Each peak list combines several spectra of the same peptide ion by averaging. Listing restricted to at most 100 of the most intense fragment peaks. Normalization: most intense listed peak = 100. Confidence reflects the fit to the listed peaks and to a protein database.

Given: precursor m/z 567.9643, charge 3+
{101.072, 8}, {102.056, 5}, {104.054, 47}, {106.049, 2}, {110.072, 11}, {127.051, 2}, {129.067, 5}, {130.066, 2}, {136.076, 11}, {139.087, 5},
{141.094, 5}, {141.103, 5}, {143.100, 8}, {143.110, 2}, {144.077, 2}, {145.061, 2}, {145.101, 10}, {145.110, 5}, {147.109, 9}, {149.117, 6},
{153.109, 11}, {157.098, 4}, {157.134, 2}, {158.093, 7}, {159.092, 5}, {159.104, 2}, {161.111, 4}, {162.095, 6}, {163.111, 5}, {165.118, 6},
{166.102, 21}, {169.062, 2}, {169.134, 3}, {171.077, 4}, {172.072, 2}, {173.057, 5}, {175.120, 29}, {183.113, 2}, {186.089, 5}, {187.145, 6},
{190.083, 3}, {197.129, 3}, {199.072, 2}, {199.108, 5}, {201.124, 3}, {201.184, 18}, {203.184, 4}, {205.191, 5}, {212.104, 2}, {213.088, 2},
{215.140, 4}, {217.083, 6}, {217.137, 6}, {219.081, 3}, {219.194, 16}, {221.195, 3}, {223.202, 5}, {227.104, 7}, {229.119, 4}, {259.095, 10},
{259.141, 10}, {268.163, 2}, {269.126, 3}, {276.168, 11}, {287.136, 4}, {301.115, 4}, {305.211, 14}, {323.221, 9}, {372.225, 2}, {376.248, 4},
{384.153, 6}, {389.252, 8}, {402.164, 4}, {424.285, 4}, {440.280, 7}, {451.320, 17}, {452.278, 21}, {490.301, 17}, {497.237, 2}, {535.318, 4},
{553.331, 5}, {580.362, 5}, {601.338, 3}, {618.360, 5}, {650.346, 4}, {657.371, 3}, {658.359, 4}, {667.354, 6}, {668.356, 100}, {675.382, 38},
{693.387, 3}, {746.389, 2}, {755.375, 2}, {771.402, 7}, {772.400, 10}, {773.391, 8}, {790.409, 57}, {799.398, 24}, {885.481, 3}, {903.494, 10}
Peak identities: 175.12 [y1]; 276.17 [y2]; 389.25 [y3]; 490.30 [y4]; 618.36 [y5]; 675.38 [y6]; 790.41 [y7]; 903.49 [y8]; 452.28 [b1]; 553.33 [b2]; 668.36 [b3]; 799.40 [b4]; 158.09 [y1-NH3]; 259.14 [y2-NH3]; 372.23 [y3-NH3]; 601.34 [y5-NH3]; 657.37 [y6-H2O]; 658.36 [y6-NH3]; 772.40 [y7-H2O]; 885.48 [y8-H2O]; 535.32 [b2-H2O]; 650.35 [b3-H2O]; 424.29 [a1]; 771.40 [a4]; 145.06 [internal DG-CO]; 173.06 [internal DG]; 186.09 [internal GQ]; 187.15 [internal TI-CO]; 197.13 [internal TI-H2O]; 199.07 [internal TD-H2O]; 201.12 [internal ID-CO]; 215.14 [internal TI]; 217.08 [internal TD]; 229.12 [internal ID]; 269.13 [internal GQT-H2O]; 287.14 [internal GQT]; 301.12 [internal DGQ]; 402.16 [internal DGQT]; 101.07 [imm. Q]; 104.05 [imm. M]; 305.21 [tag ion]; 773.39 [y7-H2O isotope]
Peptide candidates:
  (itraq8)-FTDMIDGQTITR	99%
Mods: an iTRAQ 8-plex tag on the N-terminus
Chemical formula: C66[13C]7H120N19[15N]O24S
Calculated monoisotopic mass: 1700.8710 Da
Explained intensity: 61%
Source protein: DNA-directed RNA polymerase subunit beta' (rpoC, P0A8T7)
Residues: 1037-1048
Organism: Escherichia coli

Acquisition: The origin of the sample is Escherichia coli. Ion dissociation was performed by HCD.